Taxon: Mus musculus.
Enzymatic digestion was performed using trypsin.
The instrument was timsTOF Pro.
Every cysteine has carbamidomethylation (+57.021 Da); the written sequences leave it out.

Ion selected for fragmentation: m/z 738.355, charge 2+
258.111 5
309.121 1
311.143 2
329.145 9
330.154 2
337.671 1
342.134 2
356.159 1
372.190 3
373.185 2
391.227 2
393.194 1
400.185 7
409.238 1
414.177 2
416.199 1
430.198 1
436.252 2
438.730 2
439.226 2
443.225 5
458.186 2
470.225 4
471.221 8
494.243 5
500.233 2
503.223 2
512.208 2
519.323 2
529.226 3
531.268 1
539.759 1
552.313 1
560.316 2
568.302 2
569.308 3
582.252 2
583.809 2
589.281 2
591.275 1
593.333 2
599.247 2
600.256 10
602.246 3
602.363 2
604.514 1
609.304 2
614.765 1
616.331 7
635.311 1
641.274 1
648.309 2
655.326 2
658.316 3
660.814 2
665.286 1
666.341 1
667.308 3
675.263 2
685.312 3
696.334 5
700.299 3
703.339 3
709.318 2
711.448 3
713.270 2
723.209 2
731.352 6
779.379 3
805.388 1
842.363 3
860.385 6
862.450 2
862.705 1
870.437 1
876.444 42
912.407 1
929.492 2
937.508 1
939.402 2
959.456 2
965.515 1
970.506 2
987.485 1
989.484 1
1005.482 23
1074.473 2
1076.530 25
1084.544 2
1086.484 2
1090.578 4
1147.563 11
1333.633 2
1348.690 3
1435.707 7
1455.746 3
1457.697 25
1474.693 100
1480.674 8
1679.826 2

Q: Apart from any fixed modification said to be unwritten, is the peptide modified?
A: No modifications to list.

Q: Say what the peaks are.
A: 876.444 [y_7], 1076.530 [y_9], 1005.482 [y_8], 1147.563 [y_10], 600.256 [b_7], 329.145 [b_4], 471.221 [b_6], 616.331 [y_5], 400.185 [b_5], 860.385 [b_9], 258.111 [b_3], 494.243 [y_8-H2O(2+)], 443.225 [a_6], 470.225 [int. PEDK], 372.190 [a_5], 779.379 [y_6], 842.363 [b_9-H2O], 658.316 [y_12-H2O(2+)], 667.308 [y_12(2+)], 602.246 [int. PYPED], 1086.484 [b_11], 1333.633 [y_12], 939.402 [b_10-H2O], 438.730 [y_7(2+)], 582.252 [b_7-H2O], 987.485 [y_8-H2O]

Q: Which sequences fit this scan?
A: AADAAAEPYPEDKK 99%

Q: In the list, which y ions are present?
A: y5, y6, y7, y8, y9, y10 and y12.

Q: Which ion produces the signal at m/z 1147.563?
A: The peak at m/z 1147.563 is assigned to y_10, which represents the last 10 residues (AAEPYPEDKK), charge 1+.

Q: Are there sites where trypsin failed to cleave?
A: Cleavage was missed after K13, for a total of 1.